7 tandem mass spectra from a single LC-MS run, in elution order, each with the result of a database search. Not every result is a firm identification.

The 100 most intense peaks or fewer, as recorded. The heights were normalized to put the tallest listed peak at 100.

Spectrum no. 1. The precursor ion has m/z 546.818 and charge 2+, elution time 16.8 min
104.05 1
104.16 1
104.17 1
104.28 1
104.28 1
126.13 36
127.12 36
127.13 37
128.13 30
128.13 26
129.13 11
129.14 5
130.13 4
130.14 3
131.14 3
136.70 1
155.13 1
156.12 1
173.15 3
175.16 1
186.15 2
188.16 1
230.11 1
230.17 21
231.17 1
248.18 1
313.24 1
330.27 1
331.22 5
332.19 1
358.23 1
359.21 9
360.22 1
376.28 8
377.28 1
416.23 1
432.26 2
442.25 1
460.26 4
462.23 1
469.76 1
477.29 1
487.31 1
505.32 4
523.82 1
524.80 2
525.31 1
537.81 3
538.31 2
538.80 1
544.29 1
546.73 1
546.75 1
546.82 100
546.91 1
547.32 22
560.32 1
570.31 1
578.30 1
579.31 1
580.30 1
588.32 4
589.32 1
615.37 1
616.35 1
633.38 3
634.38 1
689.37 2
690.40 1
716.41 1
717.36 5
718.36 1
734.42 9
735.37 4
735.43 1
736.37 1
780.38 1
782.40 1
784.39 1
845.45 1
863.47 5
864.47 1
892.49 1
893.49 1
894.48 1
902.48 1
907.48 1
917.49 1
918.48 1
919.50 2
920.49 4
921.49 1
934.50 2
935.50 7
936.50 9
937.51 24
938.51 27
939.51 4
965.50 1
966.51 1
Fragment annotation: none
Match: none found

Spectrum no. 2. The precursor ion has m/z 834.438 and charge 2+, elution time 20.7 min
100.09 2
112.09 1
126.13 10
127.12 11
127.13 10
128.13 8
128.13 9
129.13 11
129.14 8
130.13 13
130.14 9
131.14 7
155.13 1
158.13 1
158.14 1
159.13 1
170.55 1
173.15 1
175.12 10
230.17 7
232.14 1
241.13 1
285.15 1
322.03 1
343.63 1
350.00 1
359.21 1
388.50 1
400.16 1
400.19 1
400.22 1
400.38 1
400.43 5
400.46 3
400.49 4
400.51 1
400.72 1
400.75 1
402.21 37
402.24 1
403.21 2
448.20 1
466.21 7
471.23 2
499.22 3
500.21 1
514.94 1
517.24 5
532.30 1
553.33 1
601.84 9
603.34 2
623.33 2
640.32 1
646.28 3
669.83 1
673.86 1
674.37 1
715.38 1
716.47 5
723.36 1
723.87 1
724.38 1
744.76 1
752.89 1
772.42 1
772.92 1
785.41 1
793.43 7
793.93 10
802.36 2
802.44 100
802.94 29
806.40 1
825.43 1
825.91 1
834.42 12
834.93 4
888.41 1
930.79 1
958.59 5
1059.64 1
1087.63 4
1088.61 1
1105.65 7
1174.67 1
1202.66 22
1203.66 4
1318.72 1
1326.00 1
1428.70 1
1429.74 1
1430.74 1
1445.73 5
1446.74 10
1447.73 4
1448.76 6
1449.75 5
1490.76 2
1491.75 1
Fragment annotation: none
Match: unidentified

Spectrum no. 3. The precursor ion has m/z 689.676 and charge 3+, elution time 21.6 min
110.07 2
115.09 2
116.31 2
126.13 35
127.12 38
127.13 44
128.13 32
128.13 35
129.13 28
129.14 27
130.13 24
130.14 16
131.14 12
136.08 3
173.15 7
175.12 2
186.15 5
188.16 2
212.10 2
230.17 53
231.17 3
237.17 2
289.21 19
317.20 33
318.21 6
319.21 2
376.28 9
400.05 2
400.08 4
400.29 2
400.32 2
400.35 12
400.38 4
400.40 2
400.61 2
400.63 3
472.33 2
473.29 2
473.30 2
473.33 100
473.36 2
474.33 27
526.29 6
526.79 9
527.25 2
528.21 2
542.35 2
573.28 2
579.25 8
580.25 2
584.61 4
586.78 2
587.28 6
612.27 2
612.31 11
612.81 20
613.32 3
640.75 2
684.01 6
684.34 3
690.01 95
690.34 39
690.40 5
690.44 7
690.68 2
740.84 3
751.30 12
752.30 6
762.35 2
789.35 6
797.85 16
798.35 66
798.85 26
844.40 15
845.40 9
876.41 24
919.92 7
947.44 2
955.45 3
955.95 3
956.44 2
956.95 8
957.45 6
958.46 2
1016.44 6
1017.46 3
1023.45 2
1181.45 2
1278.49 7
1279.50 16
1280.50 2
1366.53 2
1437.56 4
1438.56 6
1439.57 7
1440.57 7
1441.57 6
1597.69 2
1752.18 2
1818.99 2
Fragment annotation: y_1 +K(+229.16) = 376.28, y_2 +P = 473.33, y_2++ = 237.17, y_7++ = 526.29, y_9++ +GD = 612.31, b_1 +(+229.16)-S = 317.20, b_8 = 844.40, b_10 +GD = 1016.44, b_11++ +R = 586.78, b_15++ = 797.85, a_1 = 289.21, parent-NH3+++ = 684.01, int(PGG) = 212.10, Imm-Y = 136.08, whole tag = 230.17, reporter ion = 126.13, reporter ion = 127.12, reporter ion = 127.13, reporter ion = 128.13, reporter ion = 128.13, reporter ion = 129.13, reporter ion = 129.14, reporter ion = 130.13, reporter ion = 130.14, reporter ion = 131.14, whole tag M+1 = 231.17, b_1 M+1 = 318.21, b_1 M+2 = 319.21, y_2 M+1 = 474.33, parent-NH3+++ M+1 = 684.34, b_8 M+1 = 845.40, b_10 M+1 = 1017.46
Match: (+229.16)-SPGGGGSDGDRGSYDPK(+229.16), moderate

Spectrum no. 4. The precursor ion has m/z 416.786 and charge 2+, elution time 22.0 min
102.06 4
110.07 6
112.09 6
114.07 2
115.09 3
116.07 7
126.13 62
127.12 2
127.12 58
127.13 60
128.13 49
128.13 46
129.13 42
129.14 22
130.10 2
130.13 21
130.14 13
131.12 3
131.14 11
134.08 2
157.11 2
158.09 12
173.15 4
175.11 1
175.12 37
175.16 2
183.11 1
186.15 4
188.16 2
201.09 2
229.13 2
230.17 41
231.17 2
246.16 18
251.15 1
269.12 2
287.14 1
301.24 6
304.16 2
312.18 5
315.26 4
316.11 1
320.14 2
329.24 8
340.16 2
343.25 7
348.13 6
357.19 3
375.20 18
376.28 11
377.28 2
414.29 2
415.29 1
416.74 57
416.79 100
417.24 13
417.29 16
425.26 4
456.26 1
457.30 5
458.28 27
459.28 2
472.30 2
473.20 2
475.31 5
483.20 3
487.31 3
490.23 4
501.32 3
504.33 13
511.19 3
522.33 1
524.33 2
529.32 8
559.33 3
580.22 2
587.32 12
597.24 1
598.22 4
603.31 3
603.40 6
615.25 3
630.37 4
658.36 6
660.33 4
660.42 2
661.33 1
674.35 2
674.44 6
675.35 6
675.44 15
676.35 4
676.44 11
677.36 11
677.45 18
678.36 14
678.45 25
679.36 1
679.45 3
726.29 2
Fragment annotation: none
Match: not identified

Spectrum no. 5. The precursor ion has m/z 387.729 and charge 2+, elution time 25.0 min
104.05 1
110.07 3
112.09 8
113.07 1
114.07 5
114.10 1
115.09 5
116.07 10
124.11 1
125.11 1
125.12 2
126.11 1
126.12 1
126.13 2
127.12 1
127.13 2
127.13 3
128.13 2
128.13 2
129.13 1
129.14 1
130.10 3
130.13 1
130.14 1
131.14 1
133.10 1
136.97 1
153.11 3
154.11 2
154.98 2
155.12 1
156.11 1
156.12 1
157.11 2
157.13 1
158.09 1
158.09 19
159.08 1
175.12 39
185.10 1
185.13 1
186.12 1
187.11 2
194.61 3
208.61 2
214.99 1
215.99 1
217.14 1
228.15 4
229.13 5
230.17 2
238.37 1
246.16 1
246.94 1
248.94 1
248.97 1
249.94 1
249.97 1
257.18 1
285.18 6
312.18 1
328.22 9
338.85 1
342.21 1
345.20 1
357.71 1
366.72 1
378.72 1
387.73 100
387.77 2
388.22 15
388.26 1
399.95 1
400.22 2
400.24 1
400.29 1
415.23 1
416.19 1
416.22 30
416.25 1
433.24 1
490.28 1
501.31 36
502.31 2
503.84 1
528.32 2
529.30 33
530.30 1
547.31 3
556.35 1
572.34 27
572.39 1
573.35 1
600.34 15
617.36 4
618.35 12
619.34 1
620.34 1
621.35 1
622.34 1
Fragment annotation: none
Match: no confident match

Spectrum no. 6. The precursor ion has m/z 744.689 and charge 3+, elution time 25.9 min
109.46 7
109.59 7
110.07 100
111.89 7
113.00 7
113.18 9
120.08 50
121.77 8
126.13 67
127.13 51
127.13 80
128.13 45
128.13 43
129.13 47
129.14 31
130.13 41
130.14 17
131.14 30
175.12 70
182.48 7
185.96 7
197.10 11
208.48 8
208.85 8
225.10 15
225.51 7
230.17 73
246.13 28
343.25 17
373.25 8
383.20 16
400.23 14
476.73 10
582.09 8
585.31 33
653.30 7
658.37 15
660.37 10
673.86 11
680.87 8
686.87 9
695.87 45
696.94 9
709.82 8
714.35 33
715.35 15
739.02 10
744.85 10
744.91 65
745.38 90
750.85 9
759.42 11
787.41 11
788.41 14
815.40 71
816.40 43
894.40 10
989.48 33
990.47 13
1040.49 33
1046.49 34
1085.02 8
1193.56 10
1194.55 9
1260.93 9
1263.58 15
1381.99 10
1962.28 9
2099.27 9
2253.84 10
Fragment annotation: y_1 +R = 175.12, y_3 +PQ = 400.23, y_5 +GQ = 585.31, y_6 +E = 714.35, y_7 +T = 815.40, y_8++ +H = 476.73, b_1 +(+229.16)-L = 343.25, b_6 = 658.37, b_7 +E = 787.41, b_9 +SD = 989.48, b_10 +G = 1046.49, b_11 +F = 1193.56, y_3-NH3 = 383.20, b_14-H2O++ = 750.85, a_7 = 759.42, parent-NH3+++ = 739.02, int(SH-CO) = 197.10, int(SH) = 225.10, Imm-H = 110.07, Imm-F = 120.08, whole tag = 230.17, reporter ion = 126.13, reporter ion = 127.13, reporter ion = 127.13, reporter ion = 128.13, reporter ion = 128.13, reporter ion = 129.13, reporter ion = 129.14, reporter ion = 130.13, reporter ion = 130.14, reporter ion = 131.14, y_6 M+1 = 715.35, y_7 M+1 = 816.40, b_9 M+1 = 990.47, b_11 M+1 = 1194.55
Match: (+229.16)-LSGGGGESDGFSHTEGQPQR, very strong

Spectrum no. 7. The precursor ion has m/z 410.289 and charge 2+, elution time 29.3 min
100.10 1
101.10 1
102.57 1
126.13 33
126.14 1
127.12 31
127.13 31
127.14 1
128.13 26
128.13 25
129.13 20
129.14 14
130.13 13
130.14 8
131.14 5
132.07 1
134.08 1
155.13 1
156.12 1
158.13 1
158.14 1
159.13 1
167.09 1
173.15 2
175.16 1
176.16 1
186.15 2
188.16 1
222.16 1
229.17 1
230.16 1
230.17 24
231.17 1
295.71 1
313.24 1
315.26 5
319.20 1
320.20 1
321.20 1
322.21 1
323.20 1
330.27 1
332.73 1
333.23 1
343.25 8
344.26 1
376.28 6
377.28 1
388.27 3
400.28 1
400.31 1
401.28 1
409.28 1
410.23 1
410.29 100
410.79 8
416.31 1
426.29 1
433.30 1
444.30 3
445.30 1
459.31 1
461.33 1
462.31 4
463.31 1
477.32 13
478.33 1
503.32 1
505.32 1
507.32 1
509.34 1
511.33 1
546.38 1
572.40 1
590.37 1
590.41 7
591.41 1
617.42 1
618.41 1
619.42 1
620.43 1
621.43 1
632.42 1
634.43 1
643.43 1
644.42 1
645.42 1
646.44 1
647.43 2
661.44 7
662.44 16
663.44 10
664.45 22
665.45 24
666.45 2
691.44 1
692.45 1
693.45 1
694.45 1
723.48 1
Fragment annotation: none
Match: unassigned

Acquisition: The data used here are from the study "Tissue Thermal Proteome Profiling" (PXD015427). The sample material stems from Rattus norvegicus. The proteins were cleaved with trypsin. The peptide ions were fragmented by HCD; the mass spectrometer was Q Exactive.